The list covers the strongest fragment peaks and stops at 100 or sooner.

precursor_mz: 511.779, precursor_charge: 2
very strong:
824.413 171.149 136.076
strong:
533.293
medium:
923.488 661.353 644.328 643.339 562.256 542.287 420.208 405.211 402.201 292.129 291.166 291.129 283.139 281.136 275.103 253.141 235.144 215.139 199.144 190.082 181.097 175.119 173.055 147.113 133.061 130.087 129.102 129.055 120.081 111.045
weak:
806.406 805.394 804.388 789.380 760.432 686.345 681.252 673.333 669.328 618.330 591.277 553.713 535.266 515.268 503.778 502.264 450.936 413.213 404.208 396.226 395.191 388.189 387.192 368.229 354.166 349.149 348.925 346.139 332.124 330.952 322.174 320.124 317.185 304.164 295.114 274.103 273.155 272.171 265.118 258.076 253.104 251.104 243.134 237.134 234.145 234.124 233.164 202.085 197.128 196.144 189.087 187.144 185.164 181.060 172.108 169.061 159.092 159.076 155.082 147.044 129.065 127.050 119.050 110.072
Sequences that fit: {"VVYQIEGSK": "confident"}
Modifications: none
Formula: C46H75N11O15
Monoisotopic mass: 1021.5444 Da
Matched intensity: 65%
Measured neutral mass: 1021.543 Da
Stretches of unproven order: none
What each peak is: 171.149 (a2) | 136.076 (imm(Y)) | 824.413 (y7) | 533.293 (y5) | 291.166 (y3) | 292.129 (int(YQ)) | 199.144 (b2) | 644.328 (y6-NH3) | 420.208 (y4) | 661.353 (y6) | 129.102 (y1-H2O) | 402.201 (y4-H2O) | 147.113 (y1) | 923.488 (y8) | 643.339 (y6-H2O) | 130.087 (y1-NH3) | 405.211 (int(YQI)) | 215.139 (int(IE-CO)) | 806.406 (y7-H2O) | 234.145 (y2) | 243.134 (int(IE)) | 274.103 (int(EGS)) | 322.174 (y6-H2O^2) | 273.155 (y3-H2O)

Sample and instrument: Sample: Homo sapiens. Fragmentation was carried out by HCD.